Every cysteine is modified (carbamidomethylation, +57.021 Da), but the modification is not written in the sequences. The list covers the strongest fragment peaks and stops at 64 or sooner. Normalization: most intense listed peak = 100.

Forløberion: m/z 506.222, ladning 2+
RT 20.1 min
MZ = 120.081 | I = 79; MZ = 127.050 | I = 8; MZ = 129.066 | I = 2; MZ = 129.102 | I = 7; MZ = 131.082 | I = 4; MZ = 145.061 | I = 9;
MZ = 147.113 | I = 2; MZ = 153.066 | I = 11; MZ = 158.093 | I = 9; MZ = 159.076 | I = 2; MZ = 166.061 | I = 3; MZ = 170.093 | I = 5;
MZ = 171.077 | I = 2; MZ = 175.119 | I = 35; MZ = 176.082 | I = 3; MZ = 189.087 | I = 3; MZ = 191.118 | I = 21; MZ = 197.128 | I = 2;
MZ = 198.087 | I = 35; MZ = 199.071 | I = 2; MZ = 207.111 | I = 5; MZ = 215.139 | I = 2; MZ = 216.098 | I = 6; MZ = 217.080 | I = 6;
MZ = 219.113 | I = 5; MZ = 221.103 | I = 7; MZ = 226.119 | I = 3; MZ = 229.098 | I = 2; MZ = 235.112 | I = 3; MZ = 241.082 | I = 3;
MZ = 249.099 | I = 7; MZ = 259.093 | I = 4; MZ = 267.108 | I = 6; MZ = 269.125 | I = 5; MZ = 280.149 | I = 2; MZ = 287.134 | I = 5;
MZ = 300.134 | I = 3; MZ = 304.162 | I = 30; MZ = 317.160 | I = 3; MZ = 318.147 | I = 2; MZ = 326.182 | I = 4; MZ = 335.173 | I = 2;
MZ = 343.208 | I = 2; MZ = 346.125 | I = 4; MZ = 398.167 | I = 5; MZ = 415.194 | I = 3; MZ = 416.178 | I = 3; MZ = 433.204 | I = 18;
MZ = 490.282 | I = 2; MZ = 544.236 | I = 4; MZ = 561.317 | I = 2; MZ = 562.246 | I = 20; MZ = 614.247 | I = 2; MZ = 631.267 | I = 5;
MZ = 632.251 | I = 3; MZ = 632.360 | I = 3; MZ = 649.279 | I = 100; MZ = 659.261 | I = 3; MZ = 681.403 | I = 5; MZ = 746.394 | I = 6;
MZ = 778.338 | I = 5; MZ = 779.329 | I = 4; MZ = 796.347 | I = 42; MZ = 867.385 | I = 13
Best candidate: GSAFSEEER
Probability correct: 99%
Theoretical neutral mass: 1010.4305 Da | Matched intensity: 80% | Backbone bonds with an ion: 7 of 8 | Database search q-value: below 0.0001 | Protein: NAD-dependent malic enzyme (maeA, B4ESY2) | Stretches of unproven order: G1-S2
Marked peaks: y5 (649.279); imm F (120.081); y6 (796.347); b3-H2O (198.087); y1 (175.119); y2 (304.162); int. AF-CO (191.118); y4 (562.246); y3 (433.204); y7 (867.385); b2 (145.061); y1-NH3 (158.093); b2-H2O (127.050); b3 (216.098); int. SE (217.080); y2-NH3 (287.134); int. AF (219.113); y6-H2O (778.338); y5-H2O (631.267); int. SEE (346.125); y4-H2O (544.236); int. EE (259.093); int. SA-CO (131.082); int. EE-H2O (241.082); int. SE-CO (189.087); y5-NH3 (632.251); y3-H2O (415.194); y3-NH3 (416.178); int. SA (159.076); int. SE-H2O (199.071)

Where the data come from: The study covers Candida albicans and Proteus mirabilis HI4320. Recorded for this sample: strain: HI4320; medium: KBM cell culture medium; treatment: none (unconditioned medium); time: 5 h. Proteolytic enzyme: trypsin. These spectra were measured on Q Exactive HF.